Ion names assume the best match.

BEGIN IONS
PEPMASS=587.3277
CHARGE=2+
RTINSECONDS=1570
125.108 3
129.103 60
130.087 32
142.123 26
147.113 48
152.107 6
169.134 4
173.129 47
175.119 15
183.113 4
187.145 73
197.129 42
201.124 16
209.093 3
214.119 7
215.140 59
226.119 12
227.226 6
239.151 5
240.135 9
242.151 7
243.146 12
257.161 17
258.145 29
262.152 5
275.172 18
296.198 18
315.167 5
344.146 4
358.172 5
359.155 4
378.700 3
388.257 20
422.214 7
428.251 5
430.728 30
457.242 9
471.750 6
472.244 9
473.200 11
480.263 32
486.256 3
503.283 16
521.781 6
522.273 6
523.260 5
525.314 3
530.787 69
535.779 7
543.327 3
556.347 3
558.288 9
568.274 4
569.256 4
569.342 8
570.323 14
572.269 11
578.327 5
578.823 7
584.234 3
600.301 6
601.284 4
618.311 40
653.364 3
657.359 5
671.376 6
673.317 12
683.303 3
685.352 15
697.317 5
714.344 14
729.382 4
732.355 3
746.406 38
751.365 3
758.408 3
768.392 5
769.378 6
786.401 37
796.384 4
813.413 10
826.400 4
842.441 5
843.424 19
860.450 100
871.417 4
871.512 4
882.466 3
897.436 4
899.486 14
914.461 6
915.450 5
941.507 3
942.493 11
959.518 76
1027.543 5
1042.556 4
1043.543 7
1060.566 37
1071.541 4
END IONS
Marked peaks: y1 (147.113) | y2 (275.172) | y3 (388.257) | y4 (503.283) | y5 (618.311) | y6 (746.406) | y7 (860.450) | y7 2+ (430.728) | y8 (959.518) | y8 2+ (480.263) | y9 (1060.566) | y9 2+ (530.787) | b2 (215.140) | b4 (428.251) | b5 (556.347) | b6 (671.376) | b7 (786.401) | b8 (899.486) | b9 (1027.543) | y1-H2O (129.103) | y1-NH3 (130.087) | y2-H2O (257.161) | y2-NH3 (258.145) | y4-NH3 (486.256) | y5-H2O (600.301) | y5-NH3 (601.284) | y6-NH3 (729.382) | y7-H2O (842.441) | y7-NH3 (843.424) | y7-NH3 2+ (422.214) | y8-H2O (941.507) | y8-NH3 (942.493) | y8-NH3 2+ (471.750) | y9-H2O (1042.556) | y9-NH3 (1043.543) | y9-H2O 2+ (521.781) | y9-NH3 2+ (522.273) | b2-H2O (197.129) | b3-H2O (296.198) | b6-H2O (653.364) | b7-H2O (768.392) | b7-NH3 (769.378) | b8-NH3 (882.466) | a2 (187.145) | a7 (758.408) | prec-H2O 2+ (578.327) | int TV-CO (173.129) | int TV-H2O (183.113) | int TV (201.124) | int VN (214.119) | int IQ (242.151) | int NK (243.146) | int TVN (315.167) | int DDI (344.146) | int NKD (358.172) | int KDD (359.155) | int VNKD (457.242) | int KDDI (472.244) | int NKDD (473.200) | prec-H2O 2+ 13C (578.823)
Sequences that fit:
  ITVNKDDIQK	very high, 99%
Monoisotopic mass: 1172.6401 Da | Error: +0.6 ppm | Share of listed intensity explained: 81% | Cleavages seen: 9 of 9 | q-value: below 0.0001 | Order not fixed by the main ion series: none

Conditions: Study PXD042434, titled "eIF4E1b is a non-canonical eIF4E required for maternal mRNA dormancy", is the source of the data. Derived from Danio rerio. Enzyme used for proteolysis: trypsin. These are HCD spectra.